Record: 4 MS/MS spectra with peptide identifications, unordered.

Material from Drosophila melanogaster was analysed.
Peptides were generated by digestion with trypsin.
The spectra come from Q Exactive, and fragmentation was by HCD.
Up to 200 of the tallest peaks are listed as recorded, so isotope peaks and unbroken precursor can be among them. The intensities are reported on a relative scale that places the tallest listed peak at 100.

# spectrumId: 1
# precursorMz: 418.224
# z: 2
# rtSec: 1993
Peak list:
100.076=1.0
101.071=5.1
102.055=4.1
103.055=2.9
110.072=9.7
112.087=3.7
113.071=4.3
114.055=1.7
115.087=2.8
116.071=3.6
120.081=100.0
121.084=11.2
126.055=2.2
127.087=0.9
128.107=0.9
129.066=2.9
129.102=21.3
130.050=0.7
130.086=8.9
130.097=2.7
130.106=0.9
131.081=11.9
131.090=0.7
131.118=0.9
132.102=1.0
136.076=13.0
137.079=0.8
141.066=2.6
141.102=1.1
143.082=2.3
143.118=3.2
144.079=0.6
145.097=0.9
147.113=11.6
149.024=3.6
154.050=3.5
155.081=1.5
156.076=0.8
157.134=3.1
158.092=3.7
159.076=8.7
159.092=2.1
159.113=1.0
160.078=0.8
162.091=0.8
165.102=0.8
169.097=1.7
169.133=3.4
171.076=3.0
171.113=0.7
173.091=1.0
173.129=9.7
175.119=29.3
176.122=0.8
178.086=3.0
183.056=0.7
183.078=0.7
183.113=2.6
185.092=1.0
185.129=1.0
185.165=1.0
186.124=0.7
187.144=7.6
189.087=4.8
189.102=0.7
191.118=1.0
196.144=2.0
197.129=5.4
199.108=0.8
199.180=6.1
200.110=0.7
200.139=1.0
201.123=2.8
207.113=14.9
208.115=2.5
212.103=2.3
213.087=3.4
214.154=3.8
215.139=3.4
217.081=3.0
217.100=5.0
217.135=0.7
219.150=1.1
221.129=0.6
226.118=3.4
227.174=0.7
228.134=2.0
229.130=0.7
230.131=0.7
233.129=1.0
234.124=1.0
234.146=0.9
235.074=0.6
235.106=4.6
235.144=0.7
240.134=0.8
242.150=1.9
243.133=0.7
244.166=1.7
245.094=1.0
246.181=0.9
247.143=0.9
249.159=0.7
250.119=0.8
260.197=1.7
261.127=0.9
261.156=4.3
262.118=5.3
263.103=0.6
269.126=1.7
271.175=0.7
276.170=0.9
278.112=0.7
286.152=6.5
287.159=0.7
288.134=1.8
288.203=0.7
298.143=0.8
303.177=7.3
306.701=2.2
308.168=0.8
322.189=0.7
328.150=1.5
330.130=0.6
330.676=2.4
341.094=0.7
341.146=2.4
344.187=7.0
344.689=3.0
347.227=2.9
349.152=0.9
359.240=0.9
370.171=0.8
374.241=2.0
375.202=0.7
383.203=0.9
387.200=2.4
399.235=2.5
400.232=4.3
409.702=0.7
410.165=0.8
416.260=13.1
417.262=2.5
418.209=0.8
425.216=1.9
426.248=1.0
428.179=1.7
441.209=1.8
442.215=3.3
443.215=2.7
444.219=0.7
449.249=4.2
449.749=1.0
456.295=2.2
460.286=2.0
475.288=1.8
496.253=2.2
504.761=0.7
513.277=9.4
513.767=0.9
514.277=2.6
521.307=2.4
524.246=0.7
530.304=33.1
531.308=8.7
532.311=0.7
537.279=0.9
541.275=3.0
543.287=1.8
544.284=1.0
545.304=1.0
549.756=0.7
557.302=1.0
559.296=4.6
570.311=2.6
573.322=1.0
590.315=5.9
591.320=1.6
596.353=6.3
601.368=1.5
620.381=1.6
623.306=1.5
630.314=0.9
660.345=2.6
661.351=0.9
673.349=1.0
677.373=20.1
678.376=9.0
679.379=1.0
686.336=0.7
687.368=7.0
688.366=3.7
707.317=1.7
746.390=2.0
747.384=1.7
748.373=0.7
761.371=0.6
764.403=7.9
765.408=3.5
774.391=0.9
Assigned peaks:
ion	m/z
y1	175.119
y2	303.177
y3	416.260
y4	530.304
y5	677.373
y6	764.403
b2	159.076
y1-NH3	158.092
y2-NH3	286.152
y3-NH3	399.235
y4-NH3	513.277
y5-NH3	660.345
y5-NH3^2	330.676
y6-H2O	746.390
b2-H2O	141.066
b3-H2O	288.134
a2	131.081
NL-CO internal	200.139
SF-CO internal	207.113
LQ-CO internal	214.154
NL internal	228.134
FN-CO internal	234.124
SF internal	235.106
LQ internal	242.150
FN internal	262.118
SFN internal	349.152
FNL internal	375.202
imm(Q)	101.071
imm(R-NH3)	112.087
imm(F)	120.081
imm(F) M+1	121.084
b2 M+1	160.078
y1 M+1	176.122
SF-CO internal M+1	208.115
y3 M+1	417.262
y4-NH3 M+1	514.277
y4 M+1	531.308
y4 M+2	532.311
y5-NH3 M+1	661.351
y5 M+1	678.376
y5 M+2	679.379
y6 M+1	765.408
Match: ASFNLQR
Assignment confidence: 0.99

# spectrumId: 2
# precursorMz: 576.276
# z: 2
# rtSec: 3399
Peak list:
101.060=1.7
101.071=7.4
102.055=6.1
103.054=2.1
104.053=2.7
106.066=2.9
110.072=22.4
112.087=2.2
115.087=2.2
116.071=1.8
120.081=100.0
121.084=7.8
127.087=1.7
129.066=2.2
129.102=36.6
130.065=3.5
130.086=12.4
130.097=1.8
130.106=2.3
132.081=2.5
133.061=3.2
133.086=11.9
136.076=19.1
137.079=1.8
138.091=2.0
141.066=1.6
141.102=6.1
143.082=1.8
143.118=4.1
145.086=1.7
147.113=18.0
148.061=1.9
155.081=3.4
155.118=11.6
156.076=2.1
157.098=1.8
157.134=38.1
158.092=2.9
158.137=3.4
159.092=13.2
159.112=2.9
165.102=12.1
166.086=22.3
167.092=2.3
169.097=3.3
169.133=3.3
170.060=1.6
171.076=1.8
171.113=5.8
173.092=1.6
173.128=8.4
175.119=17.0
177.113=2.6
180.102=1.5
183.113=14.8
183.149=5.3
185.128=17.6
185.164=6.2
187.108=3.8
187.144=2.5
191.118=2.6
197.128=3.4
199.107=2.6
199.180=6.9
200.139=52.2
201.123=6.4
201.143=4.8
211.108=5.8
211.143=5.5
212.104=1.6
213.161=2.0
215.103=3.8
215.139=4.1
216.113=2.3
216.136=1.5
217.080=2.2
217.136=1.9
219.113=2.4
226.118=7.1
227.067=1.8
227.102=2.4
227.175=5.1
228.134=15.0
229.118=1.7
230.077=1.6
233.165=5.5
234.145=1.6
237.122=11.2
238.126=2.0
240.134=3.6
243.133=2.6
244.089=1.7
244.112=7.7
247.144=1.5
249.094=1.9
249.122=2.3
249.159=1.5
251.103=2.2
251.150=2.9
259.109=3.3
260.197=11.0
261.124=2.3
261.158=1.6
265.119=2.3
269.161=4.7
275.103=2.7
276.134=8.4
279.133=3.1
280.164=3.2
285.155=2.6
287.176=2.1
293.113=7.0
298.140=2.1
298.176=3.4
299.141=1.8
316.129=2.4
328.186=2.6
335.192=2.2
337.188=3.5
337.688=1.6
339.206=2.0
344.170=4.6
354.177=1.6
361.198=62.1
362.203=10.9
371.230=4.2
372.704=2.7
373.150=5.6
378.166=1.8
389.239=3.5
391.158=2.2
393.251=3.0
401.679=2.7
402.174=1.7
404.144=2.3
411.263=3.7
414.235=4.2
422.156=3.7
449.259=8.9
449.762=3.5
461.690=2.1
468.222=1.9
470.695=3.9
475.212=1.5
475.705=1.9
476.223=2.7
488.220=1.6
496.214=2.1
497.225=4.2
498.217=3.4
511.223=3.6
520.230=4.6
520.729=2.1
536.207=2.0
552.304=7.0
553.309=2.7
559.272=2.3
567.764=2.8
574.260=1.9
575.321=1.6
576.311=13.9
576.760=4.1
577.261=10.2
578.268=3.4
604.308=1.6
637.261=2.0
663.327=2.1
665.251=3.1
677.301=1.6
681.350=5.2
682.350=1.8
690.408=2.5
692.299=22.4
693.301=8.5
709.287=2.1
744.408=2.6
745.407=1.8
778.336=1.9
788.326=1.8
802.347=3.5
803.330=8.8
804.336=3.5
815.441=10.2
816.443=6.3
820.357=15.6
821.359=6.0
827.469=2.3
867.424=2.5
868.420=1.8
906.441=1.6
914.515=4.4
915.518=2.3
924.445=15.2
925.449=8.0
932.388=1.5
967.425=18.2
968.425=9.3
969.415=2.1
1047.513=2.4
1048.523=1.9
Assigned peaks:
ion	m/z
y1	175.119
y2	361.198
y3	476.223
y5	692.299
y6	820.357
y7	967.425
b2	185.128
y1-NH3	158.092
y2-NH3	344.170
y6-H2O	802.347
y6-NH3	803.330
y6-H2O^2	401.679
y7-H2O^2	475.212
y7-NH3^2	475.705
a2	157.134
precursor-NH3^2	567.764
FQD internal	391.158
imm(Q)	101.071
imm(R-NH3)	112.087
imm(F)	120.081
imm(W)	159.092
imm(F) M+1	121.084
a2 M+1	158.137
y2 M+1	362.203
y5 M+1	693.301
y6-NH3 M+1	804.336
y6 M+1	821.359
y7 M+1	968.425
Match: ALFQDTDWR
Assignment confidence: 0.99

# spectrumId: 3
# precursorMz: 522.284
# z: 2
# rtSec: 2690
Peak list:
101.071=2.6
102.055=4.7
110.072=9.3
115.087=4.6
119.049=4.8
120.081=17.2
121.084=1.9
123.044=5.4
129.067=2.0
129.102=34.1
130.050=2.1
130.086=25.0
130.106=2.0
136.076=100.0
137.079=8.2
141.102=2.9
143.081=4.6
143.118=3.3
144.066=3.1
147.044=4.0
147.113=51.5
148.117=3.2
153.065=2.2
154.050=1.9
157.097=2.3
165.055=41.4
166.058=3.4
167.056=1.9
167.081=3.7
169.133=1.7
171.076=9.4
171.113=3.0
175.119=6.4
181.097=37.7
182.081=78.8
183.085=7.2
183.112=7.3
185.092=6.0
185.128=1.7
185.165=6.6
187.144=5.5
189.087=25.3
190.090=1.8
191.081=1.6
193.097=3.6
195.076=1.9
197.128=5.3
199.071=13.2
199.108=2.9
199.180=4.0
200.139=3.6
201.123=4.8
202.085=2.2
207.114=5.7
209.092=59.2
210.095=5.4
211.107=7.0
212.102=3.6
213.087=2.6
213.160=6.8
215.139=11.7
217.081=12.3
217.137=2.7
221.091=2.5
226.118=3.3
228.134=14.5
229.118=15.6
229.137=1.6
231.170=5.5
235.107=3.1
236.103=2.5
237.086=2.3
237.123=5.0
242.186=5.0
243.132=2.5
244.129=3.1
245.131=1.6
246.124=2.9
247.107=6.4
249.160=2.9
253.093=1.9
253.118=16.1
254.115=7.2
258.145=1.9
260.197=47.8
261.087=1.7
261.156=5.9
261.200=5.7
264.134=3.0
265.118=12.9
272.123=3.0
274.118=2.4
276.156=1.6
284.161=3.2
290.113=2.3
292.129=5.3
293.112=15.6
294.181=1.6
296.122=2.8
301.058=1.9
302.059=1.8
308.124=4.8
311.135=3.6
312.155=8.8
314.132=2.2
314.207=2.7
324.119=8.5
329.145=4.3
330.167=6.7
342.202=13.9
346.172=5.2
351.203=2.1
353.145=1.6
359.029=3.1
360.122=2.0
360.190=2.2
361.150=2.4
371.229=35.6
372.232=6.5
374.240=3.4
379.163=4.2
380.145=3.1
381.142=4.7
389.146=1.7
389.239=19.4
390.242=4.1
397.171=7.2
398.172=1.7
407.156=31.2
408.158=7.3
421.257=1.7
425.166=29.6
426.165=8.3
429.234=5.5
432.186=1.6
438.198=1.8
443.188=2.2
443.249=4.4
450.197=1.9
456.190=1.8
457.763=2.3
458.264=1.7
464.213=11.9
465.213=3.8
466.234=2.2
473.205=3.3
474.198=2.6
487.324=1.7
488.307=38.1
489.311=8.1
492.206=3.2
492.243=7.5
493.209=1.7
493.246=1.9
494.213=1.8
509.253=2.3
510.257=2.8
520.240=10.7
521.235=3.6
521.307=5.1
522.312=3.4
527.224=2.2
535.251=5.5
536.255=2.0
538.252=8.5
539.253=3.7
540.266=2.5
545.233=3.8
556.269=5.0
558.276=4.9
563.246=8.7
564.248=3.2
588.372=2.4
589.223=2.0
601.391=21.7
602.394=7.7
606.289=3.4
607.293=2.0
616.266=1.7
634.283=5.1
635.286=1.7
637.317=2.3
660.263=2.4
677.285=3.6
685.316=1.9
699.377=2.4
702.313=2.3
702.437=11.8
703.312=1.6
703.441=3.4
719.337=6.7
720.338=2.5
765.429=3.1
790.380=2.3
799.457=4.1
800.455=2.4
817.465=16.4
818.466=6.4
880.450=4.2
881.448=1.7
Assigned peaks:
ion	m/z
y1	147.113
y2	260.197
y3	389.239
y4	488.307
y5	601.391
y6	702.437
y7	817.465
y8^2	457.763
y1-H2O	129.102
y1-NH3	130.086
y2-H2O	242.186
y3-H2O	371.229
y7-H2O	799.457
b2-H2O	209.092
b3-H2O	324.119
b4-H2O	425.166
b5-H2O	538.252
b6-H2O	637.317
a1	102.055
a2	199.108
a3	314.132
DTL-H2O internal	312.155
TLV internal	314.207
DTL internal	330.167
LVE internal	342.202
DTLV internal	429.234
TLVE internal	443.249
y1-H2O M+1	130.106
y1 M+1	148.117
b2-H2O M+1	210.095
y2 M+1	261.200
y3-H2O M+1	372.232
y3 M+1	390.242
b4-H2O M+1	426.165
y8^2 M+1	458.264
y4 M+1	489.311
b5-H2O M+1	539.253
y5 M+1	602.394
y6 M+1	703.441
y7-H2O M+1	800.455
y7 M+1	818.466
Match: EPDTLVEIK
Assignment confidence: 0.99

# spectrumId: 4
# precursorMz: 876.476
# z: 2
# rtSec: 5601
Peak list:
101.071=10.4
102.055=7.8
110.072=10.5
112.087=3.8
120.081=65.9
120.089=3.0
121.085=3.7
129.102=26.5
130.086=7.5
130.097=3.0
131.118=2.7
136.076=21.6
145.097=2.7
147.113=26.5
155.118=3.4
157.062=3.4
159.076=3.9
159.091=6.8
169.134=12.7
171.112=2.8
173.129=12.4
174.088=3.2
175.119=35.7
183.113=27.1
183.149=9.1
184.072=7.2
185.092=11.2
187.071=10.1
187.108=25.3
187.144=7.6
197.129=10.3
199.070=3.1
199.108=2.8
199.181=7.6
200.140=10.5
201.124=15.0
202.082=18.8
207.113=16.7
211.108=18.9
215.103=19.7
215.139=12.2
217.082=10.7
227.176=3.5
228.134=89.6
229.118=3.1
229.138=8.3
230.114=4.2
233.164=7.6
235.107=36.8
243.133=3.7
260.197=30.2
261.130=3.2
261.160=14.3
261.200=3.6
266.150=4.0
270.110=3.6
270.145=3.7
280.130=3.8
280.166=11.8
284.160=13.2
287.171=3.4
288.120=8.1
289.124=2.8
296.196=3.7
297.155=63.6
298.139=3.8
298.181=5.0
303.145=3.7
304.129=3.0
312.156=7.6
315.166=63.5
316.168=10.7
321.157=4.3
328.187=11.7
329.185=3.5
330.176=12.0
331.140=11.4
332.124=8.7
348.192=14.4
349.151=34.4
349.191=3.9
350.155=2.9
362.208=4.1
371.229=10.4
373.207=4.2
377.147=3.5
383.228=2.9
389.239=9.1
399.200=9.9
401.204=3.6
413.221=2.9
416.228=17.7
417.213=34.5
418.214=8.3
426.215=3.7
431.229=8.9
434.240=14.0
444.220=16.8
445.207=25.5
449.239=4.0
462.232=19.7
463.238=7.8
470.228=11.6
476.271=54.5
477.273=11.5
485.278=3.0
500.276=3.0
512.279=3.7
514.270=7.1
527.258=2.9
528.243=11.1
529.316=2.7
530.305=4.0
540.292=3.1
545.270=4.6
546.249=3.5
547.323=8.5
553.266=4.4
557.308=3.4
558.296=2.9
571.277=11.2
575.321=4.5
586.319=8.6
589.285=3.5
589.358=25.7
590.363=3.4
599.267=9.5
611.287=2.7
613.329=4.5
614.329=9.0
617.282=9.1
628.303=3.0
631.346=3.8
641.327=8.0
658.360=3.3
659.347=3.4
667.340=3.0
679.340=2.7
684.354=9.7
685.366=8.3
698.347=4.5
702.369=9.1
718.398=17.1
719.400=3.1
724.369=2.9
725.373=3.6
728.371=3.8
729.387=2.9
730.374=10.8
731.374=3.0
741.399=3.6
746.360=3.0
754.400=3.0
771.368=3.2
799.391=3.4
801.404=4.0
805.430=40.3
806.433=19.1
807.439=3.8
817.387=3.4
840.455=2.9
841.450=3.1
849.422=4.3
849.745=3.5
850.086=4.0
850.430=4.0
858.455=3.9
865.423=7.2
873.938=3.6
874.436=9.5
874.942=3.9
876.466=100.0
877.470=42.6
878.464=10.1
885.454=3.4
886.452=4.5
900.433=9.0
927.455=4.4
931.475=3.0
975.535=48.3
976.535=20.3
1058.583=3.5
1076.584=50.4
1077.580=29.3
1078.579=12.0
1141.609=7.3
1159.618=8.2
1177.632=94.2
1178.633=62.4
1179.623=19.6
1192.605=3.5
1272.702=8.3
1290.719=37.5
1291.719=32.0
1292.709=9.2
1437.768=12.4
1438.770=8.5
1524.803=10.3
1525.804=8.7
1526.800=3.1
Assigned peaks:
ion	m/z
y1	147.113
y2	260.197
y3	389.239
y4	476.271
y5	589.358
y6	718.398
y7	805.430
y9	975.535
y10	1076.584
y11	1177.632
y12	1290.719
y14	1524.803
b2	228.134
b3	315.166
b4	462.232
b5	575.321
y1-H2O	129.102
y1-NH3	130.086
y3-H2O	371.229
y11-H2O	1159.618
y12-H2O	1272.702
y14-NH3^2	754.400
b2-NH3	211.108
b3-H2O	297.155
b3-NH3	298.139
b4-H2O	444.220
b4-NH3	445.207
b5-H2O	557.308
b5-NH3	558.296
b6-H2O	658.360
a2	200.140
a3	287.171
a4	434.240
a5	547.323
AS internal	159.076
VA internal	171.112
TV-CO internal	173.129
NS-CO internal	174.088
TV-H2O internal	183.113
NS-H2O internal	184.072
LT-CO internal	187.144
LT-H2O internal	197.129
SE-H2O internal	199.070
TV internal	201.124
NS internal	202.082
SF-CO internal	207.113
LT internal	215.139
SE internal	217.082
FL-CO internal	233.164
SF internal	235.107
EI internal	243.133
FL internal	261.160
ASE-H2O internal	270.110
ASE internal	288.120
NSF-H2O internal	331.140
SFL internal	348.192
NSF internal	349.151
FLT internal	362.208
TTVA internal	373.207
ASEI internal	401.204
SFLT internal	449.239
imm(E)	102.055
imm(F)	120.081
imm(F) M+1	121.085
b2 M+1	229.138
y2 M+1	261.200
ASE internal M+1	289.124
b3 M+1	316.168
NSF internal M+1	350.155
b4 M+1	463.238
y4 M+1	477.273
y5 M+1	590.363
y6 M+1	719.400
y7 M+1	806.433
y7 M+2	807.439
y9 M+1	976.535
y10 M+1	1077.580
y10 M+2	1078.579
y11 M+1	1178.633
y12 M+1	1291.719
y14 M+1	1525.804
y14 M+2	1526.800
Match: LNSFLTTVASEISELK
Assignment confidence: 0.99